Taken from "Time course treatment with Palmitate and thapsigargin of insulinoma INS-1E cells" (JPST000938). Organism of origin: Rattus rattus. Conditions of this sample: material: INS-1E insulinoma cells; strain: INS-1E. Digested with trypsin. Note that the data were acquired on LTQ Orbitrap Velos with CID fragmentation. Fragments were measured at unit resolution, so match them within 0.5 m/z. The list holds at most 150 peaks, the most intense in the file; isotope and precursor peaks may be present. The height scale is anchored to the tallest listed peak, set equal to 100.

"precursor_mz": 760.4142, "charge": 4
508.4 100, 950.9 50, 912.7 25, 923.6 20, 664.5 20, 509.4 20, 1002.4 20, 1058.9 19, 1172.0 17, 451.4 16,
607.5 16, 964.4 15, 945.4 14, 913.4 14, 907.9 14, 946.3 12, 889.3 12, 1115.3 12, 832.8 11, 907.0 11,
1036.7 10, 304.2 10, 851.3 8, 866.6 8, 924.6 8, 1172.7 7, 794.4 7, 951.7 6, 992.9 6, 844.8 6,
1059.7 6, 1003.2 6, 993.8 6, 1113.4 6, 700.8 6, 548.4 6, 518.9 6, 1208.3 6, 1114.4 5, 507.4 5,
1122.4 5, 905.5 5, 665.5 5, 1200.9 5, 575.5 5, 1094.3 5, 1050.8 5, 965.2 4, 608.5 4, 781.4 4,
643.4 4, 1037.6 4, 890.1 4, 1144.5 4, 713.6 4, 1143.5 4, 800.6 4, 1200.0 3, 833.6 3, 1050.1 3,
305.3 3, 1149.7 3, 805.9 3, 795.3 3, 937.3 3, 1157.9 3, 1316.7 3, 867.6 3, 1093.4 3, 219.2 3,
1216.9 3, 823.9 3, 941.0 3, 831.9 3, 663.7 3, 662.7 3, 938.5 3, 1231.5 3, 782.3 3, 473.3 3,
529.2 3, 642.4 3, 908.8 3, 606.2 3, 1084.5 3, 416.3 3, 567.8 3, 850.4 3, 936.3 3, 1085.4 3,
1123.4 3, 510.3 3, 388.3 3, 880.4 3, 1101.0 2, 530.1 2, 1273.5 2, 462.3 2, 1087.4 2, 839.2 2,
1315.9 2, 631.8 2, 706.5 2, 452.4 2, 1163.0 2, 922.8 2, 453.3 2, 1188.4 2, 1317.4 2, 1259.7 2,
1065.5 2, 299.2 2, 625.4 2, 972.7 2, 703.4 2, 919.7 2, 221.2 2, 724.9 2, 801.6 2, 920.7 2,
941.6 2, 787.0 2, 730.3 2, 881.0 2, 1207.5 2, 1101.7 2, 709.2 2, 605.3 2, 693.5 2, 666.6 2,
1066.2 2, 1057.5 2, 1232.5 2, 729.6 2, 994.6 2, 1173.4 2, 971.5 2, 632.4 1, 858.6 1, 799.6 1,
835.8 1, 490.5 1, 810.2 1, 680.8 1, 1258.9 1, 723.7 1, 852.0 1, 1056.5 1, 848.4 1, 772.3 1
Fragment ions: 508.4 (y(2)), 950.9 (y(20)^3), 912.7 (y(19)^3), 923.6 (y(7)), 664.5 (y(4)), 509.4 (y(2) M+1), 1002.4 (b(13)^2), 1058.9 (b(14)^2), 451.4 (y(1)), 607.5 (y(3)), 889.3 (b(11)^2), 832.8 (b(10)^2), 1036.7 (y(8)), 304.2 (b(2)), 866.6 (y(6)), 924.6 (y(7) M+1), 665.5 (y(4) M+1), 608.5 (y(3) M+1), 1037.6 (y(8) M+1), 867.6 (y(6) M+1), 1084.5 (b(8)), 452.4 (y(1) M+1)
Plausible peptides:
* (+42.01)-M(+15.99)NPEYDYLFK(+304.21)LLLIGDSGVGK(+304.21) (near certain)
Monoisotopic mass: 3037.6296 Da
Intensity explained: 45%
Bond coverage: 12 of 20
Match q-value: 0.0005
Measured neutral mass: 3037.628 Da
Order taken from the database: P3-L8, F9-K10, D16-S17